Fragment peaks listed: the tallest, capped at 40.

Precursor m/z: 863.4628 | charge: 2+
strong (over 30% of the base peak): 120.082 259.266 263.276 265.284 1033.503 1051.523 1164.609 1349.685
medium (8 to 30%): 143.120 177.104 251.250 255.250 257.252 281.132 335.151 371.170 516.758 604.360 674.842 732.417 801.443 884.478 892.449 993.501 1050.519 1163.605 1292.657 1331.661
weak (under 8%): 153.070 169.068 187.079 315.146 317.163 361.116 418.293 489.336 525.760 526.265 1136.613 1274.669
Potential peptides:
* [+304.2071]-LADQC[+57.0215]TGLQGFLV | 99%
Formula: C70[13C]7H125N17[15N]2O23S
Theoretical neutral mass: 1724.9092 Da
Precursor mass error: +1.1 ppm
Observed mass: 1724.911 Da
Order not shown by the fragments: Q9-V13
Explained peaks: 120.082 immonium F; 418.293 b1; 489.336 b2; 604.360 b3; 732.417 b4; 892.449 b5; 993.501 b6; 1033.503 b7-NH3; 1050.519 b7; 1163.605 b8; 1331.661 b10-NH3

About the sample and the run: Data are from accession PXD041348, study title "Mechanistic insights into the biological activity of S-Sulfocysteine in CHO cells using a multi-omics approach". Species: Cricetulus griseus. Recorded for this sample: run type: fraction series; strain: CHO-K1 GS; material: cells; extract: tryptic peptides, high pH reversed-phase fraction; fraction: fraction 3. The protein sample was treated with trypsin for digestion. Data acquired on timsTOF Pro.